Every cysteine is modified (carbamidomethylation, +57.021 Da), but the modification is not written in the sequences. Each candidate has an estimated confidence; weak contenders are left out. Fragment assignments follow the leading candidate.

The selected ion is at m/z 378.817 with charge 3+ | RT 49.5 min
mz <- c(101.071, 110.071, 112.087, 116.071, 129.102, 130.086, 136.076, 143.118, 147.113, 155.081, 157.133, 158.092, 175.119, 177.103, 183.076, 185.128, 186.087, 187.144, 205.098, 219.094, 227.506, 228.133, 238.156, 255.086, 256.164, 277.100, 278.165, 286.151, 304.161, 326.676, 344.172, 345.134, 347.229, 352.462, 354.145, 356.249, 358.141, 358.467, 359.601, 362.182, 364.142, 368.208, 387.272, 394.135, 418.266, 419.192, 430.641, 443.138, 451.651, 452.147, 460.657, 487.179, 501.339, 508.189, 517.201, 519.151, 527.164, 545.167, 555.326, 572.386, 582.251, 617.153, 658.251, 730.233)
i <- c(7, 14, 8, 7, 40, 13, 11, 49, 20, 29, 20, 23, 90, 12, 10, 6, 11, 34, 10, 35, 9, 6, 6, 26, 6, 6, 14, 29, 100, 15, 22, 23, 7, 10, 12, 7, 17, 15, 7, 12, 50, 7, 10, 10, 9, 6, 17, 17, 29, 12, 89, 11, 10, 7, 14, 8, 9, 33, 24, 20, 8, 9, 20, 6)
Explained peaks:
175.119 y1 +R
304.161 y2 +E
419.192 y3 +D
582.251 y4 +Y
460.657 y7 2+ +GQD(+37.95)
517.201 y8 2+ +L
345.134 y8 3+
158.092 y1-NH3
286.151 y2-H2O
359.601 y5-NH3 2+
451.651 y7-H2O 2+
452.147 y7-NH3 2+
508.189 y8-H2O 2+
187.144 a2
101.071 imm. Q
112.087 imm. R-NH3
136.076 imm. Y
Suggested sequence: TLGQDYDER with a calcium ion in place of two protons (+37.947 Da) (unlocalised), fairly high, 90%
Protein's organism: Saccharomyces cerevisiae

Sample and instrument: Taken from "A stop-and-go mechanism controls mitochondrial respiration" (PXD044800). organism=Saccharomyces cerevisiae. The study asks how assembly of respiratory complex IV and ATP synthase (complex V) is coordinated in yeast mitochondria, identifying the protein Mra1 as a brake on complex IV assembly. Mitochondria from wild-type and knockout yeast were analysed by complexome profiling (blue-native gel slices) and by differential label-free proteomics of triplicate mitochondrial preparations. The digest was prepared with trypsin. Acquisition was done on Orbitrap Exploris 480.